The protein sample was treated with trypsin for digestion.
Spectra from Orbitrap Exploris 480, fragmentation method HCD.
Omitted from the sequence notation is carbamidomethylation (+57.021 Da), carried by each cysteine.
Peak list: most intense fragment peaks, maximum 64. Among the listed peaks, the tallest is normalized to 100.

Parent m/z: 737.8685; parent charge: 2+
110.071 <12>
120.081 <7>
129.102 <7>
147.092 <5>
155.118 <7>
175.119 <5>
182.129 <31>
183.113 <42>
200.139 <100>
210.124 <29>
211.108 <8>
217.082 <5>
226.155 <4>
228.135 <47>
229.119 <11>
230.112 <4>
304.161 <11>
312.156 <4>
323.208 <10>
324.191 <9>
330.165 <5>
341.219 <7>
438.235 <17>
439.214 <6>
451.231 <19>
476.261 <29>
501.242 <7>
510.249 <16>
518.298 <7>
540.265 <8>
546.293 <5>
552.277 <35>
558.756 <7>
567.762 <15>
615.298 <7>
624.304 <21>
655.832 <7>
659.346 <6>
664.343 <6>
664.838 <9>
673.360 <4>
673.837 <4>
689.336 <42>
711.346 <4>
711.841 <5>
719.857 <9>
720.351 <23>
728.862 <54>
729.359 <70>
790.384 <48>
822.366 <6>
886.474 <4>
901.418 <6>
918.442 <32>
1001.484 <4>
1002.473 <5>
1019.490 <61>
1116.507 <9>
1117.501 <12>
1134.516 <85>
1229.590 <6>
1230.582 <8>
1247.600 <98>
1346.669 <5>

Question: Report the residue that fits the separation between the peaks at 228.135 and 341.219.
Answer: The two peaks differ by 113.084; this matches leucine or isoleucine (L/I), residue mass 113.084.

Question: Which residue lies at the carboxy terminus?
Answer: Glutamate, written E.

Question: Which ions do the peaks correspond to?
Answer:
304.161 → y2+ +RE
451.231 → y3+ +F
552.277 → y4+ +T
689.336 → y5+ +H
790.384 → y6+ +T
918.442 → y7+ +Q
1019.490 → y8+ +T
510.249 → y8++
1134.516 → y9+ +D
567.762 → y9++
1247.600 → y10+ +I
624.304 → y10++
1346.669 → y11+ +V
673.837 → y11++
228.135 → b2+ +QV
341.219 → b3+ +I
664.343 → b11++
901.418 → y7-NH3+
1001.484 → y8-H2O+
501.242 → y8-H2O++
1116.507 → y9-H2O+
558.756 → y9-H2O++
1229.590 → y10-H2O+
1230.582 → y10-NH3+
615.298 → y10-H2O++
664.838 → y11-H2O++
210.124 → b2-H2O+
211.108 → b2-NH3+
323.208 → b3-H2O+
324.191 → b3-NH3+
438.235 → b4-H2O+
439.214 → b4-NH3+
540.265 → b5-NH3+
655.832 → b11-NH3++
200.139 → a2+
728.862 → parent-H2O++
729.359 → parent-NH3++
217.082 → internal DT
229.119 → internal ID
230.112 → internal TQ
312.156 → internal IDT-H2O
330.165 → internal IDT
110.071 → immonium H
120.081 → immonium F
1117.501 → y9-H2O+ 13C

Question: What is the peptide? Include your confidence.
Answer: QVIDTQTHTFRE
Probability: 99%

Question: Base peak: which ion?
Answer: m/z 200.139: a2+, the first 2 residues (QV), charge 1+, minus CO.

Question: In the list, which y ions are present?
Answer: y2, y3, y4, y5, y6, y7, y8, y9, y10 and y11.

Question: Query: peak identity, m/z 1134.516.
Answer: m/z 1134.516 represents y9+, namely the last 9 residues (DTQTHTFRE), charge 1+.

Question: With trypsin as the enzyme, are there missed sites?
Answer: 1, located after R11.